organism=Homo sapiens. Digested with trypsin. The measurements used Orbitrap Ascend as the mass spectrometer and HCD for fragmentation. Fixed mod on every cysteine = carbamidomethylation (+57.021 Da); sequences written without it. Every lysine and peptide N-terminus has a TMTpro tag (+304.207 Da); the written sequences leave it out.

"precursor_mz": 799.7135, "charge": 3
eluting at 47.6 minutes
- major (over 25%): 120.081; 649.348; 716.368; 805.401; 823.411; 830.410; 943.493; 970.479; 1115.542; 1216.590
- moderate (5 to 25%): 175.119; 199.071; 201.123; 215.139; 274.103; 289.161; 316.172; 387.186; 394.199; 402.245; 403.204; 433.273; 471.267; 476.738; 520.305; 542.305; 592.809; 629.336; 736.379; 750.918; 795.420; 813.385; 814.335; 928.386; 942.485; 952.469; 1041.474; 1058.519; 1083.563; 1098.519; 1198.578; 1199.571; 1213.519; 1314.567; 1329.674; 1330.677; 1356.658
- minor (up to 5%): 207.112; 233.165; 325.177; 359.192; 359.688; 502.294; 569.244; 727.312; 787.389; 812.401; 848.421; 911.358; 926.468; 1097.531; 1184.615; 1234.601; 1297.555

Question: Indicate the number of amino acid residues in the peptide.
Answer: Number of residues: 19.

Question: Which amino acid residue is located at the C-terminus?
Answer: Arginine (R).

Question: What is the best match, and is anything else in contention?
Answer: QSESSFITGDINSSAS[Phospho]LNR - 0.99

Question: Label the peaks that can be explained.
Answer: 120.081 [imm. F] | 175.119 [y1] | 215.139 [internal IT] | 274.103 [internal TGD] | 289.161 [y2] | 387.186 [internal ITGD] | 402.245 [y3] | 433.273 [b1] | 471.267 [y4-H3PO4] | 502.294 [b2-H2O] | 520.305 [b2] | 542.305 [y5-H3PO4] | 569.244 [y4] | 629.336 [y6-H3PO4] | 649.348 [b3] | 716.368 [y7-H3PO4] | 727.312 [y6] | 736.379 [b4] | 795.420 [a5] | 805.401 [b5-H2O] | 823.411 [b5] | 830.410 [y8-H3PO4] | 911.358 [y8-NH3] | 928.386 [y8] | 942.485 [a6] | 943.493 [y9-H3PO4] | 952.469 [b6-H2O] | 970.479 [b6] | 1041.474 [y9] | 1058.519 [y10-H3PO4] | 1083.563 [b7] | 1115.542 [y11-H3PO4] | 1184.615 [b8] | 1213.519 [y11] | 1216.590 [y12-H3PO4] | 1314.567 [y12] | 1329.674 [y13-H3PO4] | 1330.677 [y13-H3PO4+i] | 1356.658 [b10]

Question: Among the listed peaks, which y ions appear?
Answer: y1, y2, y3, y4, y6, y8, y9, y11 and y12.

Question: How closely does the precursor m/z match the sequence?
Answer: Calculated m/z 799.7133 implies an error of +0.2 ppm.

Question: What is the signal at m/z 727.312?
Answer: It is y6 at m/z 727.312: the last 6 residues (SASLNR), charge 1+.